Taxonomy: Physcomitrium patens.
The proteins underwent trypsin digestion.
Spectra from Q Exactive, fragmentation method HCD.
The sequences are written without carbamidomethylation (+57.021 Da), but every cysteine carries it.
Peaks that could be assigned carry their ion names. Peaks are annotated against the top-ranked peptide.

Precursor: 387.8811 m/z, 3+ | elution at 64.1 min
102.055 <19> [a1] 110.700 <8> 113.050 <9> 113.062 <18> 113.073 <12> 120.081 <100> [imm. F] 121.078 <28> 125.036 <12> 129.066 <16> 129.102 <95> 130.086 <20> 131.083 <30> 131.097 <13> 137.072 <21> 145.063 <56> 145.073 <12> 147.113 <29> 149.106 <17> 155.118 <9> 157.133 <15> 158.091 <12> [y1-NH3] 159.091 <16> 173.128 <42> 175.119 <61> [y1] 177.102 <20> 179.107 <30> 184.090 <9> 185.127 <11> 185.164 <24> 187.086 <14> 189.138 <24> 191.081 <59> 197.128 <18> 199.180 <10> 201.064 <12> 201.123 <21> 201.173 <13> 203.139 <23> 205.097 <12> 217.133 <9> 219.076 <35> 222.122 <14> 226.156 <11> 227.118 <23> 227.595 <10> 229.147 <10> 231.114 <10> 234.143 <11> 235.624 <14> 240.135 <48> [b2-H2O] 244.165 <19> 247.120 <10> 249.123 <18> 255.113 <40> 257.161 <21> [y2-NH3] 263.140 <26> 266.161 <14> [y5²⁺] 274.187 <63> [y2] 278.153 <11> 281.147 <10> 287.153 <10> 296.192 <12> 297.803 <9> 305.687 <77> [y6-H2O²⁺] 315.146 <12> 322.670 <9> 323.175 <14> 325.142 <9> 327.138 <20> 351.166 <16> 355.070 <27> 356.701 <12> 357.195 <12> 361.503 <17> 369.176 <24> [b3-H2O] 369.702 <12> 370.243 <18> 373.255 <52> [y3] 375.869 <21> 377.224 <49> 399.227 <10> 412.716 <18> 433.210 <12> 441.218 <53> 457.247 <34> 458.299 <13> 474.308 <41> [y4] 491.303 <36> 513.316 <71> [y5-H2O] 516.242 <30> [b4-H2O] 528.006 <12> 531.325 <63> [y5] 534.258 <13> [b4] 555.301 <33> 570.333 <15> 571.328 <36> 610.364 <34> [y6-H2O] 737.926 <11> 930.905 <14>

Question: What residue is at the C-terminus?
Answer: Arginine, i.e. R.

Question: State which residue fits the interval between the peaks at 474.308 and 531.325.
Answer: Observed difference: 57.017. Matching residue: glycine (G). Residue mass: 57.021.

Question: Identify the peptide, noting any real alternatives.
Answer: EKEFPGTVVR
Certainty: 0.99

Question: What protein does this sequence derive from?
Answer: 23 kDa subunit of oxygen evolving system of photosystem II (LOC112288622, A0A2K1JUF3), residues 123 to 132.